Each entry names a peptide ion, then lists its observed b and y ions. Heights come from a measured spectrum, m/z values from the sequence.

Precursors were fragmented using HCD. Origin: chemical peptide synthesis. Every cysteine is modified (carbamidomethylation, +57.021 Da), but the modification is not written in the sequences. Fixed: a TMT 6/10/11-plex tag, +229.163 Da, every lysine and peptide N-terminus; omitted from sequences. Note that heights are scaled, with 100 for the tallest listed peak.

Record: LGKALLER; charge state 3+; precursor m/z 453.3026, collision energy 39
175.119(100) <y1>
304.162(4) <y2>
343.254(11) <b1>
379.270(20) <b3++>
400.276(4) <b2>
414.789(50) <b4++>
417.246(6) <y3>
471.331(65) <b5++>
479.816(2) <y6++>
508.327(19) <y7++>
527.873(36) <b6++>
530.330(3) <y4>
592.394(27) <b7++>
757.534(3) <b3>

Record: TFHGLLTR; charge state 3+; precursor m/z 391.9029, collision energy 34
175.119(32) <y1>
276.167(12) <y2>
308.176(33) <b3++>
331.218(70) <b1>
336.687(22) <b4++>
348.711(10) <y6++>
389.251(26) <y3>
393.229(1) <b5++>
478.286(100) <b2>
502.335(18) <y4>
559.356(77) <y5>
615.345(3) <b3>
672.367(5) <b4>
696.415(5) <y6>

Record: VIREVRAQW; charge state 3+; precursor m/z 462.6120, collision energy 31
205.097(55) <y1>
299.716(51) <b3++>
329.239(69) <b1>
364.237(37) <b4++>
413.771(18) <b5++>
442.323(37) <b2>
491.822(14) <b6++>
527.340(100) <b7++>
529.299(24) <y8++>
591.369(22) <b8++>
659.362(71) <y5>
788.405(55) <y6>